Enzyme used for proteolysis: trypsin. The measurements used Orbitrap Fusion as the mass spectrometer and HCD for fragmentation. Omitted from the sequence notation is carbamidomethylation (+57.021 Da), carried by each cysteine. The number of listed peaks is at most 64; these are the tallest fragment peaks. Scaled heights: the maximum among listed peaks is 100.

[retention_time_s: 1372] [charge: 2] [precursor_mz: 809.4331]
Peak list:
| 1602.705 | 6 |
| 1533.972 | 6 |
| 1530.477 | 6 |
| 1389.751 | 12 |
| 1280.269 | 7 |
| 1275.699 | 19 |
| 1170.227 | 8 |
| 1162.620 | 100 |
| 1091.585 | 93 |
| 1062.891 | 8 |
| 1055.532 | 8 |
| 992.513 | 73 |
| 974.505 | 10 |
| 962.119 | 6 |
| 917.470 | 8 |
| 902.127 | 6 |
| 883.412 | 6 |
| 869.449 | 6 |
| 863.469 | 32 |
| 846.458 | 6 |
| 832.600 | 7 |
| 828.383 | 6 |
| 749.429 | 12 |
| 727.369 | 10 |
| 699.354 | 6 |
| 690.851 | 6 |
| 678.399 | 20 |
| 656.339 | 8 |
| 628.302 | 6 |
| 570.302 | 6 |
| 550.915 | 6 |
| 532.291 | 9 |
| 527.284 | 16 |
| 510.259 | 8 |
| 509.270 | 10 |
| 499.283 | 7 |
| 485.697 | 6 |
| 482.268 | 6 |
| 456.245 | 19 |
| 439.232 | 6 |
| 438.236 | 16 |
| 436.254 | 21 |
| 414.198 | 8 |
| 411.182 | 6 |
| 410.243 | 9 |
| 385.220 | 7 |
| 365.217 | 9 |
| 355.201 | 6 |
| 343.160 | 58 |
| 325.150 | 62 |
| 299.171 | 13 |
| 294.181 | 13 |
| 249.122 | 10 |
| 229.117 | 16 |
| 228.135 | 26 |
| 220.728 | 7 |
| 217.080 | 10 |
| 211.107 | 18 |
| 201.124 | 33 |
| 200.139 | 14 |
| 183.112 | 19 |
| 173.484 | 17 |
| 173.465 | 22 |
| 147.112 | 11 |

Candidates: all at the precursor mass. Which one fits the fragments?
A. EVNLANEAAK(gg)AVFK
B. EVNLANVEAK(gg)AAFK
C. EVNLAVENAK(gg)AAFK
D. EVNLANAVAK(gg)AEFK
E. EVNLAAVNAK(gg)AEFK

C, that is, EVNLAVENAK(gg)AAFK. Matches (b and y ions) = 10 for A, 15 for B, 17 for C, 10 for D and 10 for E.

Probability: 99%
Assignments: 147.112 y(1), 200.139 int NL-CO, 201.124 a(2), 211.107 b(2)-H2O, 228.135 int NL, 229.117 b(2), 294.181 y(2), 299.171 int NLA, 325.150 b(3)-H2O, 343.160 b(3), 365.217 y(3), 385.220 int AK(gg)A, 414.198 int AVEN, 436.254 y(4), 438.236 b(4)-H2O, 456.245 b(4), 499.283 a(5), 509.270 b(5)-H2O, 510.259 b(5)-NH3, 527.284 b(5), 678.399 y(5), 727.369 b(13)-H2O++, 749.429 y(6), 846.458 y(7)-NH3, 863.469 y(7), 869.449 b(8), 974.505 y(8)-H2O, 992.513 y(8), 1091.585 y(9), 1162.620 y(10), 1275.699 y(11), 1389.751 y(12)